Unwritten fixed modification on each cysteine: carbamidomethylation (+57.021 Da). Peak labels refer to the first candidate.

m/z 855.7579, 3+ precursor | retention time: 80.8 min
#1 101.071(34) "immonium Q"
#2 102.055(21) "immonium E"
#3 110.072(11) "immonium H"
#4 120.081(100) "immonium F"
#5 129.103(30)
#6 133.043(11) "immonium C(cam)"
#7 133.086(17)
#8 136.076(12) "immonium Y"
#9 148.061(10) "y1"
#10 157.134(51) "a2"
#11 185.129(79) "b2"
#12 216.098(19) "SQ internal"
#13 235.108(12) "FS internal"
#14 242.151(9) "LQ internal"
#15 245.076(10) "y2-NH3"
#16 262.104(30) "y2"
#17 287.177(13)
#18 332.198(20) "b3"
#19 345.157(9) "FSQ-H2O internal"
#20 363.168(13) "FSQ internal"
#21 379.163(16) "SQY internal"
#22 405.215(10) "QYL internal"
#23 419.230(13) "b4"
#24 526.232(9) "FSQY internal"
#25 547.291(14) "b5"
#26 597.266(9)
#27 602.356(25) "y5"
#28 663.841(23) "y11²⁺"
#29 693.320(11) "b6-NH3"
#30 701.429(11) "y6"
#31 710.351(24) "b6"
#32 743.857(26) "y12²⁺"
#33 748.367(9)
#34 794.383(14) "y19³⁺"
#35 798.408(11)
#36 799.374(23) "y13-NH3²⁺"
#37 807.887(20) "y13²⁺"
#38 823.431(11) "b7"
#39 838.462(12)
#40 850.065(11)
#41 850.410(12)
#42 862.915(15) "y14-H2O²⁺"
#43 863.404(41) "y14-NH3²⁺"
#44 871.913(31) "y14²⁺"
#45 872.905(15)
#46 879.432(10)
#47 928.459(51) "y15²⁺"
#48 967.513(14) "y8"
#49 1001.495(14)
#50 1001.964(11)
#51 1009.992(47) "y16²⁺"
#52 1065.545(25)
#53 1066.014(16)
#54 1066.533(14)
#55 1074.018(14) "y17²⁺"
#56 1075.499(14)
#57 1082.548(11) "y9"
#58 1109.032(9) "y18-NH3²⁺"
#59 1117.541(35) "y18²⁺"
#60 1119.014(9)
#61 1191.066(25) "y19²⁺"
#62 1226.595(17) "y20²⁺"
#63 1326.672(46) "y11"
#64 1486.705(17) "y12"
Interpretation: IAFSQYLQQCPFDEHVKLVNE
Confidence: 99%
PTMs: only the fixed ones
Precursor error: +5.8 ppm
Explained intensity: 81%
Cleavages seen: 16 of 20
From protein: Albumin (ALB, P02769)
Organism: Bos taurus
Precursor neutral mass: 2564.252 Da

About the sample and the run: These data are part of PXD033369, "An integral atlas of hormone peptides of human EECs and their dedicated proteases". The sample under study is from Homo sapiens. Sample conditions: genotype: wild type. Enzyme: none (no digestion step). The peptides were measured on Orbitrap Exploris 480.